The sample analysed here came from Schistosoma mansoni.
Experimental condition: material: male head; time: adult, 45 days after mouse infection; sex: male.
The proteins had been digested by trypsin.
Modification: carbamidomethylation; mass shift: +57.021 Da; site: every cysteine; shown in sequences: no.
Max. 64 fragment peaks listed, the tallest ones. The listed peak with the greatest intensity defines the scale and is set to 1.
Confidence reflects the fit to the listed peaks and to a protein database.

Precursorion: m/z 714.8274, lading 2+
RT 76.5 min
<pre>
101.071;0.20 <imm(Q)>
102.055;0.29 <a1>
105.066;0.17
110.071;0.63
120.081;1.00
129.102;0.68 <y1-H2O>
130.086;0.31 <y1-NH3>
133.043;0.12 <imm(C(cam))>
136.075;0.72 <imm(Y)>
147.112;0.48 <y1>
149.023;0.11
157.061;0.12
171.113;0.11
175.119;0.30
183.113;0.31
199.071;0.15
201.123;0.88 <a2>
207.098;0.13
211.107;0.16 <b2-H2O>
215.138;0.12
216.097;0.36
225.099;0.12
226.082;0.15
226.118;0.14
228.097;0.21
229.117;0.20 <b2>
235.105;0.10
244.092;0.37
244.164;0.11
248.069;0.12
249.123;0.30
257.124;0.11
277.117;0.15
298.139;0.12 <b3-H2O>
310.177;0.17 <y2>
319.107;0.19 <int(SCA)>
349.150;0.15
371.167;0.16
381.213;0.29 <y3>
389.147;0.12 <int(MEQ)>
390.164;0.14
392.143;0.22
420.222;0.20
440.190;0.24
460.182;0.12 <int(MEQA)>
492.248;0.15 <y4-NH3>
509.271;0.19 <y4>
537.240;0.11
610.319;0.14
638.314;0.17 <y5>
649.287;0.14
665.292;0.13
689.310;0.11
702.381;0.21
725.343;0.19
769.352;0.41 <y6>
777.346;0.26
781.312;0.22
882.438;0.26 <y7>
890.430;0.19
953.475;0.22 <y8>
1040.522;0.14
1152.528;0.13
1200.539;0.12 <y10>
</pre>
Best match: EVSCAIMEQAYK
Chance of being right: 0.99
Chemical formula: C60H97N15O21S2 | Theoretical neutral mass: 1427.6425 Da | Mass error: -1.6 ppm | Matched intensity: 44% | Cleavages seen: 9 of 11 | Source protein: Putative malic enzyme (A0A3Q0KMA4) | Protein positions: 517-528